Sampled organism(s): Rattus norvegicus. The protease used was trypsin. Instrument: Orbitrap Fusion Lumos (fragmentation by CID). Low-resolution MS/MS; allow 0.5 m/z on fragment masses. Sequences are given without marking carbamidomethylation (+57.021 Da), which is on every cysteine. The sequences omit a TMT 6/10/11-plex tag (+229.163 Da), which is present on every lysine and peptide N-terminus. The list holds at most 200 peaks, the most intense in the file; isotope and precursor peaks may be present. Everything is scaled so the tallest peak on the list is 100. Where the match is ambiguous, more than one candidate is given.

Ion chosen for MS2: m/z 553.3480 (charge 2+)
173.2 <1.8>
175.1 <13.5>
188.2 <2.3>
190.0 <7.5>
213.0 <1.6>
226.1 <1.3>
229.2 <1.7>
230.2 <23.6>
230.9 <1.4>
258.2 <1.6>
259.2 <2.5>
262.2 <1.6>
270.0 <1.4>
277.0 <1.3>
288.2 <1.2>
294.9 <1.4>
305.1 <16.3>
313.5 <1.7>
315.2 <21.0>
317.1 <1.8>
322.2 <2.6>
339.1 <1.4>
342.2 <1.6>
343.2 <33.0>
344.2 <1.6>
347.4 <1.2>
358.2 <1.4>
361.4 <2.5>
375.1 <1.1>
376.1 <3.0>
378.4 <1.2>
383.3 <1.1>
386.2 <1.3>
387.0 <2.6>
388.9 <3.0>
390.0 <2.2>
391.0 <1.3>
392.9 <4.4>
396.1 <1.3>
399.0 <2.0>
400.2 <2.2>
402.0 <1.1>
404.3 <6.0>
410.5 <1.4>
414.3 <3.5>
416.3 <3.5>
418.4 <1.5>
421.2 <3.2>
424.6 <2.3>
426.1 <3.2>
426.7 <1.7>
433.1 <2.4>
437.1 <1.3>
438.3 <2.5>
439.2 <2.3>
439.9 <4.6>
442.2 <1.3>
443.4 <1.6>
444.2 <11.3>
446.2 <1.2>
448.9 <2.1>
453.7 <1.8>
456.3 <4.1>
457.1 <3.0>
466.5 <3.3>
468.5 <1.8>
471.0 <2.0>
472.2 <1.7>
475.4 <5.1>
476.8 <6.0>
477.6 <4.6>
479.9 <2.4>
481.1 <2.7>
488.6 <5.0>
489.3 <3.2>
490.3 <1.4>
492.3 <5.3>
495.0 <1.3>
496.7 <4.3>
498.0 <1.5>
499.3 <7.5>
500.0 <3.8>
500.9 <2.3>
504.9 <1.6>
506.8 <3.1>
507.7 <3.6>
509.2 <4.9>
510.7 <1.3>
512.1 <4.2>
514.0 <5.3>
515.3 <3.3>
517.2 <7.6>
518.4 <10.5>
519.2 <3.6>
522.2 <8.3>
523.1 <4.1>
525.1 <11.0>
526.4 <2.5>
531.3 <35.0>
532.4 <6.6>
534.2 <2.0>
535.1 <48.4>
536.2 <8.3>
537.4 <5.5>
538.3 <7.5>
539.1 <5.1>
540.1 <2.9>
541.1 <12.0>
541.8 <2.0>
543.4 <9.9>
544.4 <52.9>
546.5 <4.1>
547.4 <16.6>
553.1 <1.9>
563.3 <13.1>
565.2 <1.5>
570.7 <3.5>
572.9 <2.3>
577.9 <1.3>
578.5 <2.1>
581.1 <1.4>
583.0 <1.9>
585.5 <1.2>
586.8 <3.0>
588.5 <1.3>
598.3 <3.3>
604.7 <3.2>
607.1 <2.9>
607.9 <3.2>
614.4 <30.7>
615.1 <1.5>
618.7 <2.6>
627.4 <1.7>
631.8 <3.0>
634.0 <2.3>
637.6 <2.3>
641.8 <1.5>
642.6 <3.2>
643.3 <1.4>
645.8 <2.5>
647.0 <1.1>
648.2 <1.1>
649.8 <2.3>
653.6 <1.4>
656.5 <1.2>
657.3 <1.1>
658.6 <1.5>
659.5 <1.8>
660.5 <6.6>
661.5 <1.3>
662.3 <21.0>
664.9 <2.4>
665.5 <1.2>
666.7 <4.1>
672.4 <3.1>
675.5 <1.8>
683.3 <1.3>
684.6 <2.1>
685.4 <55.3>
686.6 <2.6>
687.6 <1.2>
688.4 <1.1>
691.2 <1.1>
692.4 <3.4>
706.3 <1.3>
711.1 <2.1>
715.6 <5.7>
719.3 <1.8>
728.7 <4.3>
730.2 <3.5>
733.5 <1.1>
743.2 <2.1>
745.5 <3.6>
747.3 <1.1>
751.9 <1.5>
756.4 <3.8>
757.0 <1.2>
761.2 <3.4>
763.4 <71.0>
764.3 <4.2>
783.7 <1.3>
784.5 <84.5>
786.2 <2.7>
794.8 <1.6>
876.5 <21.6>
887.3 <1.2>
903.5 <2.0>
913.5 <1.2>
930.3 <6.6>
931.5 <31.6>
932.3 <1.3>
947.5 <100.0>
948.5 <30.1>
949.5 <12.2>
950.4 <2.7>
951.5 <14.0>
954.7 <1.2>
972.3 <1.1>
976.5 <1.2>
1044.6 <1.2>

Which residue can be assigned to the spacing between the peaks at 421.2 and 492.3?
Gap of 71.1 observed, consistent with residue mass 71.0 for alanine (A).

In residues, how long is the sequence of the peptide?
Residues: 8.

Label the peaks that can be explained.
175.1 (y_1 +R), 322.2 (y_2 +F), 421.2 (y_3 +V), 492.3 (y_4 +A), 563.3 (y_5 +A), 662.3 (y_6 +V), 763.4 (y_7 +T), 343.2 (b_1 +L), 444.2 (b_2 +T), 543.4 (b_3 +V), 614.4 (b_4 +A), 685.4 (b_5 +A), 784.5 (b_6 +V), 931.5 (b_7 +F), 305.1 (y_2-17), 315.2 (a_1), 416.3 (a_2), 515.3 (a_3), 544.4 (precursor-18^2+), 764.3 (y_7 isotope), 932.3 (b_7 isotope)

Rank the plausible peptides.
LTVAAVFR
Conf.: near certain, 99%

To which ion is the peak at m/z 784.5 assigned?
m/z 784.5 is identified as b_6, representing the first 6 residues (LTVAAV), charge 1+.

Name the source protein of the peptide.
Tubulin beta-4B chain (Tubb4b, Q6P9T8), residues 311 to 318; number of other genes with the same peptide: 3.